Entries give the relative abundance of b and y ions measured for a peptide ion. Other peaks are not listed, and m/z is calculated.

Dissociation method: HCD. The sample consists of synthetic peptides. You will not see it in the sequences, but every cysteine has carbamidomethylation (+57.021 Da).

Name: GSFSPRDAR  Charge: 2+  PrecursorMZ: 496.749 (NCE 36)
```
145.061 (int. 2) b2
175.119 (int. 17) y1
246.156 (int. 100) y2
292.129 (int. 1) b3
307.672 (int. 4) y5^2
351.188 (int. 1) y6^2
361.183 (int. 3) y3
379.161 (int. 3) b4
424.722 (int. 2) y7^2
468.238 (int. 1) y8^2
614.337 (int. 1) y5
632.315 (int. 5) b6
701.369 (int. 1) y6
747.342 (int. 51) b7
```

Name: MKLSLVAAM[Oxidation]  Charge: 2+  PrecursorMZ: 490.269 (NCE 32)
```
166.053 (int. 100) y1
237.090 (int. 39) y2
260.143 (int. 8) b2
308.127 (int. 13) y3
372.228 (int. 2) b7^2
373.227 (int. 6) b3
407.196 (int. 4) y4
460.259 (int. 3) b4
520.280 (int. 1) y5
573.343 (int. 5) b5
607.312 (int. 2) y6
672.411 (int. 8) b6
720.396 (int. 4) y7
743.448 (int. 9) b7
814.486 (int. 6) b8
848.491 (int. 3) y8
```

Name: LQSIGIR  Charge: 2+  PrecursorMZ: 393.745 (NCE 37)
```
175.119 (int. 54) y1
229.658 (int. 1) y4^2
242.150 (int. 14) b2
288.203 (int. 7) y2
329.182 (int. 3) b3
345.224 (int. 42) y3
458.309 (int. 18) y4
499.287 (int. 1) b5
545.341 (int. 100) y5
673.399 (int. 18) y6
```

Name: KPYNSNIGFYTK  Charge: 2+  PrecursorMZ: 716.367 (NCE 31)
```
147.113 (int. 58) y1
226.155 (int. 45) b2
248.160 (int. 100) y2
389.218 (int. 16) b3
409.214 (int. 2) b7^2
411.224 (int. 53) y3
437.725 (int. 5) b8^2
503.261 (int. 6) b4
511.259 (int. 3) b9^2
558.292 (int. 13) y4
590.293 (int. 5) b5
592.790 (int. 1) b10^2
603.793 (int. 1) y10^2
615.314 (int. 55) y5
643.314 (int. 12) b11^2
652.320 (int. 65) y11^2
704.336 (int. 11) b6
728.398 (int. 17) y6
817.420 (int. 15) b7
842.441 (int. 12) y7
874.442 (int. 29) b8
929.473 (int. 23) y8
1021.510 (int. 43) b9
1043.516 (int. 41) y9
1184.573 (int. 25) b10
1206.579 (int. 40) y10
1285.621 (int. 16) b11
1303.632 (int. 64) y11
```

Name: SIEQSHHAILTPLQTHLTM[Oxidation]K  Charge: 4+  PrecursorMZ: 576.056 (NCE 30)
```
147.113 (int. 26) y1
201.123 (int. 64) b2
294.148 (int. 7) y2
323.173 (int. 10) y5^2
330.166 (int. 6) b3
362.199 (int. 5) y9^3
373.697 (int. 4) y6^2
395.196 (int. 11) y3
410.191 (int. 9) b7^2
445.709 (int. 13) b8^2
508.280 (int. 11) y4
542.795 (int. 89) y9^2
552.962 (int. 7) b15^3
558.793 (int. 20) b10^2
586.322 (int. 16) y15^3
593.318 (int. 27) y10^2
609.317 (int. 15) b11^2
615.333 (int. 21) y16^3
636.343 (int. 12) b17^3
645.339 (int. 16) y5
649.860 (int. 11) y11^2
658.019 (int. 12) y17^3
701.034 (int. 100) y18^3
706.403 (int. 9) y12^2
746.387 (int. 19) y6
778.415 (int. 8) b14^2
810.451 (int. 10) y14^2
874.445 (int. 12) y7
1084.582 (int. 16) y9
```

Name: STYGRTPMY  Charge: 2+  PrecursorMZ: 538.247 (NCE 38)
```
182.081 (int. 37) y1
189.087 (int. 27) b2
313.122 (int. 7) y2
410.174 (int. 21) y3
511.222 (int. 5) y4
565.273 (int. 10) b5
666.321 (int. 10) b6
667.323 (int. 9) y5
724.345 (int. 83) y6
887.408 (int. 100) y7
894.414 (int. 10) b8
```

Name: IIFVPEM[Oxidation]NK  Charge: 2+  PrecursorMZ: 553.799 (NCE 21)
```
227.175 (int. 57) b2
261.156 (int. 2) y2
317.647 (int. 7) y5^2
367.181 (int. 1) y6^2
374.244 (int. 36) b3
408.191 (int. 1) y3
440.715 (int. 13) y7^2
473.312 (int. 18) b4
497.257 (int. 4) y8^2
537.234 (int. 1) y4
634.286 (int. 89) y5
733.355 (int. 19) y6
880.423 (int. 100) y7
993.507 (int. 4) y8
```

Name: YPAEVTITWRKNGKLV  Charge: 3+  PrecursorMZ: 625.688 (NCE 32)
```
118.086 (int. 14) y1
231.170 (int. 13) y2
261.123 (int. 19) b2
332.160 (int. 8) b3
461.203 (int. 6) b4
551.330 (int. 4) y9^2
658.396 (int. 27) y11^2
707.930 (int. 29) y12^2
772.451 (int. 49) y13^2
807.970 (int. 100) y14^2
822.946 (int. 5) b14^2
856.496 (int. 34) y15^2
1000.605 (int. 5) y8
1101.653 (int. 11) y9
1315.784 (int. 6) y11
```

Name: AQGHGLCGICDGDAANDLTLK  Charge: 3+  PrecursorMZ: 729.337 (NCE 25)
```
147.113 (int. 8) y1
200.103 (int. 8) b2
260.197 (int. 7) y2
361.245 (int. 17) y3
391.174 (int. 13) b8^2
423.240 (int. 3) y8^2
447.716 (int. 22) b9^2
474.329 (int. 6) y4
527.732 (int. 17) b10^2
564.289 (int. 9) b6
585.245 (int. 31) b11^2
589.356 (int. 7) y5
613.756 (int. 3) b12^2
646.793 (int. 70) y12^2
671.269 (int. 47) b13^2
703.398 (int. 47) y6
706.788 (int. 25) b14^2
724.320 (int. 24) b7
742.306 (int. 6) b15^2
774.436 (int. 75) y7
781.341 (int. 47) b8
811.861 (int. 7) y15^2
845.473 (int. 54) y8
856.841 (int. 7) b17^2
894.425 (int. 100) b9
960.500 (int. 28) y9
993.954 (int. 13) y19^2
1017.521 (int. 53) y10
1054.456 (int. 10) b10
1132.548 (int. 64) y11
1169.483 (int. 5) b11
1292.579 (int. 53) y12
1341.531 (int. 3) b13
```

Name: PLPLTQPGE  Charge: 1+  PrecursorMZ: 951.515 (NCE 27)
```
205.082 (int. 4) y2
211.144 (int. 18) b2
302.135 (int. 23) y3
308.197 (int. 11) b3
421.281 (int. 20) b4
430.193 (int. 12) y4
522.329 (int. 16) b5
531.241 (int. 4) y5
644.325 (int. 1) y6
650.387 (int. 99) b6
741.378 (int. 100) y7
747.440 (int. 4) b7
804.461 (int. 3) b8
854.462 (int. 4) y8
```

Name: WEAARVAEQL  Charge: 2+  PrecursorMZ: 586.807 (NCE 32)
```
132.102 (int. 11) y1
260.160 (int. 6) y2
316.129 (int. 24) b2
387.166 (int. 5) b3
389.203 (int. 1) y3
392.709 (int. 1) b7^2
457.230 (int. 9) b8^2
460.240 (int. 1) y4
521.259 (int. 3) b9^2
614.305 (int. 7) b5
713.373 (int. 4) b6
715.410 (int. 6) y6
784.410 (int. 12) b7
786.447 (int. 17) y7
857.484 (int. 100) y8
913.453 (int. 41) b8
986.527 (int. 50) y9
1041.511 (int. 18) b9
```

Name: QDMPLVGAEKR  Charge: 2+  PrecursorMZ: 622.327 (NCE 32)
```
175.119 (int. 14) y1
244.093 (int. 46) b2
303.214 (int. 15) y2
330.195 (int. 2) y6^2
375.133 (int. 24) b3
386.737 (int. 1) y7^2
432.257 (int. 3) y3
435.264 (int. 31) y8^2
472.186 (int. 2) b4
500.784 (int. 18) y9^2
503.294 (int. 4) y4
558.298 (int. 1) y10^2
560.315 (int. 61) y5
585.270 (int. 1) b5
659.383 (int. 33) y6
772.468 (int. 16) y7
869.520 (int. 100) y8
1000.561 (int. 17) y9
1115.588 (int. 5) y10
```

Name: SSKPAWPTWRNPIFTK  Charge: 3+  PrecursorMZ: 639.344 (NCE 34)
```
147.113 (int. 33) y1
175.071 (int. 4) b2
248.160 (int. 32) y2
303.166 (int. 6) b3
329.171 (int. 5) b6^2
395.229 (int. 24) y3
400.219 (int. 3) b4
531.298 (int. 3) y8^2
599.312 (int. 2) b10^2
605.366 (int. 8) y5
630.348 (int. 39) y10^2
656.333 (int. 15) b11^2
657.336 (int. 9) b6
723.388 (int. 32) y11^2
758.907 (int. 13) y12^2
761.402 (int. 6) b13^2
807.433 (int. 100) y13^2
875.510 (int. 3) y7
885.460 (int. 3) b15^2
1061.589 (int. 6) y8
1162.637 (int. 10) y9
1259.690 (int. 52) y10
1445.769 (int. 4) y11
```